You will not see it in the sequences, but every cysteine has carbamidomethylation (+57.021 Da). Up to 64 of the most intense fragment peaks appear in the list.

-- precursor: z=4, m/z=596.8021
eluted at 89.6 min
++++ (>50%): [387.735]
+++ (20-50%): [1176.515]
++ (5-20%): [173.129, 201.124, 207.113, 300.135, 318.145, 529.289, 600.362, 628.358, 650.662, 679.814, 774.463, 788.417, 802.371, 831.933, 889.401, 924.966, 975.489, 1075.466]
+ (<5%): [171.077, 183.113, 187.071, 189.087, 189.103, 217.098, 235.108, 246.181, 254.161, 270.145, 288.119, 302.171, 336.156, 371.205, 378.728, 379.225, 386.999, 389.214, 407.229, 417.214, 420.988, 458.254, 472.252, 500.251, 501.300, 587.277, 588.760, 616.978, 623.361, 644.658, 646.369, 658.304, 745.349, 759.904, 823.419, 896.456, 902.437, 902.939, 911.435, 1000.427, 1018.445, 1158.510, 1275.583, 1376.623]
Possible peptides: {"FSTVTGESGSADTVRDPRGFAVK": "very strong, 99%"}
Modifications: none
Elemental formula: C102H162N30O36
Theoretical neutral mass: 2383.1768 Da
Precursor mass error: +1.0 ppm
Protein match: Catalase (Cat, P24270)
Residues: 113-135
Organism: Mus musculus
Measured neutral mass: 2383.179 Da
Order not fixed by the main ion series: F1-S2, S10-D12, T13-D16, P17-A21, V22-K23
Explained peaks:
internal ST-H2O 171.08
internal TV-CO 173.13
internal TV-H2O 183.11
internal GE 187.07
internal ST 189.09
internal TV 201.12
a2 207.11
b2-H2O 217.10
b2 235.11
y2 246.18
internal PR 254.16
internal TGE 288.12
internal TVT 302.17
b3-H2O 318.15
b3 336.16
internal VRD 371.21
y7-NH3++ 379.23
y7++ 387.74
b4-H2O 417.21
internal PRGF 458.25
internal DTVR 472.25
internal PRGFA 529.29
y18+++ 616.98
y11++ 623.36
internal PRGFAV 628.36
y19+++ 650.66
y14++ 759.90
y7 774.46
y15++ 788.42
y16-NH3++ 823.42
y16++ 831.93
y17++ 896.46
y18++ 924.97
y19++ 975.49

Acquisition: The biological source of the sample is Mus musculus. Sample conditions: material: primary hepatocytes; genotype: liver-specific Cluh knockout. For digestion, trypsin was used. Tandem mass spectra were obtained on Q Exactive by means of HCD fragmentation.